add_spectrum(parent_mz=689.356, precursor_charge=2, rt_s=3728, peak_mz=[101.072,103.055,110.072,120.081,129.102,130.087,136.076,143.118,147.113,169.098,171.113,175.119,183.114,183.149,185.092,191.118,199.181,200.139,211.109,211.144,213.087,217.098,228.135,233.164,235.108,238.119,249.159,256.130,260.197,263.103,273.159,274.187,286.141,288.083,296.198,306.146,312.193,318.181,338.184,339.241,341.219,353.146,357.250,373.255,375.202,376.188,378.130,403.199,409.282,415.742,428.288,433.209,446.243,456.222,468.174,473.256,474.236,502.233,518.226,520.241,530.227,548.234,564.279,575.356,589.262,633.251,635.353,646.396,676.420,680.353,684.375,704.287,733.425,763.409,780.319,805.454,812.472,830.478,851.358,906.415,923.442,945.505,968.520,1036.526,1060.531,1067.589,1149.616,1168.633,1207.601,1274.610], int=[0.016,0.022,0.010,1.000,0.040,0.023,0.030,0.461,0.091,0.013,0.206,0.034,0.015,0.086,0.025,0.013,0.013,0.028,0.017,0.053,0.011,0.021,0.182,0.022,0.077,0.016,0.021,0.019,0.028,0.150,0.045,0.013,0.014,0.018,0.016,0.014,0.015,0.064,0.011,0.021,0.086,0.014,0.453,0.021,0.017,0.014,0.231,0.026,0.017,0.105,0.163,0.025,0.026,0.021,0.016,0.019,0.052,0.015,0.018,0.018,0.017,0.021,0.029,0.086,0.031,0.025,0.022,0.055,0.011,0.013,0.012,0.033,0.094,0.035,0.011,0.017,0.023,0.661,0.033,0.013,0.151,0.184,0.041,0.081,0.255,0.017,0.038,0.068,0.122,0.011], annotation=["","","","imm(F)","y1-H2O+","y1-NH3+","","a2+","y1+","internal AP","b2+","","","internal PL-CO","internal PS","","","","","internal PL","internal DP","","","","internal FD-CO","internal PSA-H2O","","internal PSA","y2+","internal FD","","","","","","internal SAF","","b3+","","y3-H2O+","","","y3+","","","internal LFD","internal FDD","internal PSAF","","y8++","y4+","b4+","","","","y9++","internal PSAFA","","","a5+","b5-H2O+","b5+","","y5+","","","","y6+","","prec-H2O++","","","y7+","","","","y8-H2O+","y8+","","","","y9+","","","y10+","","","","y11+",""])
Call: GLFDDPSAFAPLK, 99%
Modified residues: none; Calculated monoisotopic mass: 1376.6976 Da; Share of listed intensity explained: 77%; Bond coverage: 11 of 12; Protein match: 3-dehydroquinate synthase (aroB, Q7NA56); Protein's organism: Photorhabdus laumondii

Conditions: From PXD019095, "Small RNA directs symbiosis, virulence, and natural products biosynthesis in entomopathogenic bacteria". Sample organism: Photorhabdus laumondii. The digesting enzyme was trypsin. The spectra were recorded on Q Exactive.